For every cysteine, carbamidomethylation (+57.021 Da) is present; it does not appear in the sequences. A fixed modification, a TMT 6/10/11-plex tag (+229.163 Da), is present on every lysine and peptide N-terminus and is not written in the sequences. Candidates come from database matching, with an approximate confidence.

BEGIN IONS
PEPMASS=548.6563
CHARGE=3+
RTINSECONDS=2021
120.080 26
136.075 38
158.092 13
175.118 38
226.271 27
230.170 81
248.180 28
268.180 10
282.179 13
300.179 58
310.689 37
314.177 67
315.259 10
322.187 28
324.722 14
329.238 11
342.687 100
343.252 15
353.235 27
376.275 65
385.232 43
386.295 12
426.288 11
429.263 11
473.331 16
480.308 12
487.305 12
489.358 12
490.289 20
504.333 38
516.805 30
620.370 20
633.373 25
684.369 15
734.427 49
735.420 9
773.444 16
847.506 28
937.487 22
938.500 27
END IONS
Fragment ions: 376.275 y1+ | 504.333 y2+ | 633.373 y3+ | 734.427 y4+ | 847.506 y5+ | 343.252 b1+ | 490.289 b2+ | 314.177 b3++ | 684.369 b4+ | 342.687 b4++ | 487.305 y2-NH3+ | 426.288 b2-CH4SO+ | 620.370 b4-CH4SO+ | 315.259 a1+ | 230.170 cleaved tag
ID: LM[Oxidation]HGILTEQK
Chance of being right: 0.99
Elemental formula: C67[13C]8H128N16[15N]2O20S
Theoretical neutral mass: 1642.9482 Da
Error: -0.7 ppm
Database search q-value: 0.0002
Protein's organism: Homo sapiens
Residues the ladder does not order: none

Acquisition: Taxon: Homo sapiens. Sample conditions: strain: SaOS-2; material: osteosarcoma cells; tmt mix: MST4 overexpression and empty vector control, three replicates each. Enzymatic digestion was performed using trypsin. Tandem mass spectra were obtained on Orbitrap Fusion by means of HCD fragmentation.